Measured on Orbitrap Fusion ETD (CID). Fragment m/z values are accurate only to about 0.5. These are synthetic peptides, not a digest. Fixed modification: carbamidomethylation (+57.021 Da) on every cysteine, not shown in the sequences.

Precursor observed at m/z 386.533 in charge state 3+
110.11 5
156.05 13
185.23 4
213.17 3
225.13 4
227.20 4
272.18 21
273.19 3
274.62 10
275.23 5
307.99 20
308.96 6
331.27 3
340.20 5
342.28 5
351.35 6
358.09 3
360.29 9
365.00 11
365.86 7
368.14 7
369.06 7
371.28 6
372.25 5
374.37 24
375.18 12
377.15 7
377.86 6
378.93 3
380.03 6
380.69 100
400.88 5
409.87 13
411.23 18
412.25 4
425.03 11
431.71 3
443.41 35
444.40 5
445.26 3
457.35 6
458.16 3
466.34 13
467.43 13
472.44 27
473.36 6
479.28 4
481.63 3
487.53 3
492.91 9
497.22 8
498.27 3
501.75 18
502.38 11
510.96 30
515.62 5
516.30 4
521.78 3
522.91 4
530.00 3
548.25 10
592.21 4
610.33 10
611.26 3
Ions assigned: 156.05 = y1, 225.13 = b2, 227.20 = y2, 274.62 = y5++, 340.20 = y3, 374.37 = b7++, 380.69 = parent-H2O+++, 409.87 = b8++, 411.23 = y4, 412.25 = y4 iso1, 431.71 = y8++, 466.34 = b9++, 492.91 = b10-H2O++, 497.22 = b5, 498.27 = b5 iso1, 501.75 = b10++ or y10-H2O++, 510.96 = y10++, 548.25 = y5, 610.33 = b6, 611.26 = b6 iso1
Candidate: HSASNLHALAH
Match confidence: 99%
Alternative assignments: nothing close
Bonds covered: 9 of 10 | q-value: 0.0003 | Observed mass: 1156.577 Da | Order taken from the database: S4-N5